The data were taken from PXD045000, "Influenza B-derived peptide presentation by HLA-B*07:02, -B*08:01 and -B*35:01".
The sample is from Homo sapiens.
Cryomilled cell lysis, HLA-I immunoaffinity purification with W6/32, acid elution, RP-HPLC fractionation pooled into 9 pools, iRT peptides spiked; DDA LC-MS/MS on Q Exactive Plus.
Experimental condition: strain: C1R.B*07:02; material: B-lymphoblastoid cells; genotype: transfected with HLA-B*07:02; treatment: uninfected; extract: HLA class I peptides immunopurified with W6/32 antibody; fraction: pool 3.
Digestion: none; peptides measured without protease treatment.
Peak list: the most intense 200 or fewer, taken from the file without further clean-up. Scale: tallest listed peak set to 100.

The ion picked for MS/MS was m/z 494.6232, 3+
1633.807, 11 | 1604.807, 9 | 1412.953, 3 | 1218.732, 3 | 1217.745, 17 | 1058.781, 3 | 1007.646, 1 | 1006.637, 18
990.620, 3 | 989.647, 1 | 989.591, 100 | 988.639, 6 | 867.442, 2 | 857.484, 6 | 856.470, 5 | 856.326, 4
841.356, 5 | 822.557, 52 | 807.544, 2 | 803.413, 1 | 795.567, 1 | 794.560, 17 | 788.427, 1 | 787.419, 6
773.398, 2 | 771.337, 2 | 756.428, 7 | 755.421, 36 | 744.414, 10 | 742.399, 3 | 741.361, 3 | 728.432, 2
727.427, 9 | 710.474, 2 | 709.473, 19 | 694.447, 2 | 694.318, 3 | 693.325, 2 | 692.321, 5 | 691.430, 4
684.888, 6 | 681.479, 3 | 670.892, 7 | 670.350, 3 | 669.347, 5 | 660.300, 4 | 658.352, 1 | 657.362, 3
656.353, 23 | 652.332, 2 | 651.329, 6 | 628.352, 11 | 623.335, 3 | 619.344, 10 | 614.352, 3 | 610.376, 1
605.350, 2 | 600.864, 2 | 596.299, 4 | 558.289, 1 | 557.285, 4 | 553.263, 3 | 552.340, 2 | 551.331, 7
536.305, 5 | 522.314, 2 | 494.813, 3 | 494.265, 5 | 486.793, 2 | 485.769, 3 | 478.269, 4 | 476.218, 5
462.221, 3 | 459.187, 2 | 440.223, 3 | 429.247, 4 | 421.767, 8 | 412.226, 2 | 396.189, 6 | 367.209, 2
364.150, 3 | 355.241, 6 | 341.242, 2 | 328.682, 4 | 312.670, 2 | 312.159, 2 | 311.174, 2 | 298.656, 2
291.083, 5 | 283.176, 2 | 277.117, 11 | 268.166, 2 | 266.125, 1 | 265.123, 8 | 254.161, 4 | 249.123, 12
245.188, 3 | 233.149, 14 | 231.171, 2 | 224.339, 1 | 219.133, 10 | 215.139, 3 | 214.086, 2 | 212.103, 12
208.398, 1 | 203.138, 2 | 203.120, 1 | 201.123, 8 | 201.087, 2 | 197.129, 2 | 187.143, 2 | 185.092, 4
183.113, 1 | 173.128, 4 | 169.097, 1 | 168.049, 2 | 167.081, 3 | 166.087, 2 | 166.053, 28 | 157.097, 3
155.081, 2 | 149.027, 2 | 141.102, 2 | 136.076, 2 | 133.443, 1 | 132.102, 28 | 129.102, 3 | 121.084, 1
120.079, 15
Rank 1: KPRITIIPSPNVM[+15.9949] 0.90
Formula: C66H116N18O18S
Monoisotopic mass: 1480.8436 Da
Precursor error: +2.8 ppm
Intensity explained: 26%
Organism: Homo sapiens
Peak labels: 166.053 y1; 265.123 y2; 476.218 y4; 660.300 y6; 773.398 y7; 709.473 b6; 355.241 b6²⁺; 822.557 b7; 1006.637 b9; 1217.745 b11; 201.123 y2-CH4SO; 459.187 y4-NH3; 988.639 b9-H2O; 600.864 b11-NH3²⁺; 681.479 a6; 794.560 a7; 311.174 internal-PNV; 396.189 internal-PSPN; 266.125 y2 13C; 710.474 b6 13C; 795.567 a7 13C; 989.647 b9-H2O 13C; 1007.646 b9 13C